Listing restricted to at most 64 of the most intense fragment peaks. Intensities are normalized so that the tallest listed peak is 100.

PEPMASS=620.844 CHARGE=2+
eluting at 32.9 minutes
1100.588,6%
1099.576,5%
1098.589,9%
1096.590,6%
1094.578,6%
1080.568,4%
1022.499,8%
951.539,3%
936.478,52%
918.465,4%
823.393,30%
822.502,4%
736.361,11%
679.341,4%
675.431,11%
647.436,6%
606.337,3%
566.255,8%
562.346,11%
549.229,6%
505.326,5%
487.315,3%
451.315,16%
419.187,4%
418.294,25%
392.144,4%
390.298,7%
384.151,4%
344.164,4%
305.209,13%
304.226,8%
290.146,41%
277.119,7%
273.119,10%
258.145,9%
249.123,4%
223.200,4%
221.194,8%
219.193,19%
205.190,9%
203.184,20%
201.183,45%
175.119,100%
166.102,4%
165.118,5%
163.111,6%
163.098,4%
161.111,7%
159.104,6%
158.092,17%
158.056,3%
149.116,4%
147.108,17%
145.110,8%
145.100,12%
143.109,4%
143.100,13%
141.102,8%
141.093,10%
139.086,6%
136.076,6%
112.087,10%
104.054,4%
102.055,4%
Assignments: {"175.119": "y1", "290.146": "y2", "823.393": "y7", "418.294": "b1", "158.092": "y1-17", "675.431": "b4", "562.346": "b3", "736.361": "y6", "273.119": "y2-17", "112.087": "immonium R-17", "258.145": "int SGL", "566.255": "y4", "390.298": "a1", "277.119": "int FE", "647.436": "a4", "549.229": "y4-17", "505.326": "b2", "822.502": "b5", "392.144": "int FED", "419.187": "y3", "102.055": "immonium E", "249.123": "int FE-28", "679.341": "y5", "951.539": "b6", "487.315": "b2-18"}
Sequence: (+304.21)-LSGLFEDR, 0.99
Modifications: an iTRAQ 8-plex tag on the N-terminus | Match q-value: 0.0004 | Neutral mass: 1239.673 Da | Order not fixed by the main ion series: none

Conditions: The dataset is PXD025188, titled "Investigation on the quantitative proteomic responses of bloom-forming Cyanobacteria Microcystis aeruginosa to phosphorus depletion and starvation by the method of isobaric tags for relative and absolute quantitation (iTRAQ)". Biological source: Microcystis aeruginosa. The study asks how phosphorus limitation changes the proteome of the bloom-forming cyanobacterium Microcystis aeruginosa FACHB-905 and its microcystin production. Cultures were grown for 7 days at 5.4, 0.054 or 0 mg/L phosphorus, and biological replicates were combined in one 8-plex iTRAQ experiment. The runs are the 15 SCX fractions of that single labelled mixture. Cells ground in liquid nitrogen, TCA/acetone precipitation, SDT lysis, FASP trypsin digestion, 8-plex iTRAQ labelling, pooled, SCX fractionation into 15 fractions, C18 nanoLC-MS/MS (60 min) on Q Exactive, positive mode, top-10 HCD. The sample: strain: FACHB-905; material: cells; medium: BG-11 with varied phosphorus; time: 7 days; mixed conditions: phosphorus 5.4 mg/L (2 replicates), 0.054 mg/L (3 replicates), 0 mg/L (3 replicates); fraction: SCX fraction 5. Protein cleavage by trypsin. Mass spectrometer: Q Exactive HF. Fragmentation method: HCD.